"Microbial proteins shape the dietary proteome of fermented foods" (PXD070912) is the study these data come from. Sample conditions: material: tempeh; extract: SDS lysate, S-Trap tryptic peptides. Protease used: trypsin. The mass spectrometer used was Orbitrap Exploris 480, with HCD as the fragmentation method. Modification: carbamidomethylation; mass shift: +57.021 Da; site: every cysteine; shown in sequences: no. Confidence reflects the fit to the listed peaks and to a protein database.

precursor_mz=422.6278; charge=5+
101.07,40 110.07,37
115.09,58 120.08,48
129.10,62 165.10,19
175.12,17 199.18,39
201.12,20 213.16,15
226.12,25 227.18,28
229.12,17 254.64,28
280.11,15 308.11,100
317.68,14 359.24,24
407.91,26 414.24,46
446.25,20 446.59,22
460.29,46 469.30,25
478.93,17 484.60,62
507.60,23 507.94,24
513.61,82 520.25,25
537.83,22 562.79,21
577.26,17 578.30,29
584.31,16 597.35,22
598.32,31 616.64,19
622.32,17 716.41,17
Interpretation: LLDQTSDDFHKVLHTAIR
Probability: 0.99
Monoisotopic mass: 2108.1015 Da
Error: +0.6 ppm
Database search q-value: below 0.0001
Measured neutral mass: 2108.103 Da
Ion assignments: Q immonium at 101.07, H immonium at 110.07, F immonium at 120.08, y1+ at 175.12, a2+ at 199.18, LD-CO internal at 201.12, VL internal at 213.16, b2+ at 227.18, LD internal at 229.12, y3+ at 359.24, y10+++ at 407.91, y11+++ at 446.25, y11+++ M+1 at 446.59, y4+ at 460.29, y8++ at 469.30, y12+++ at 484.60, y13+++ at 513.61, y9++ at 537.83, y5+ at 597.35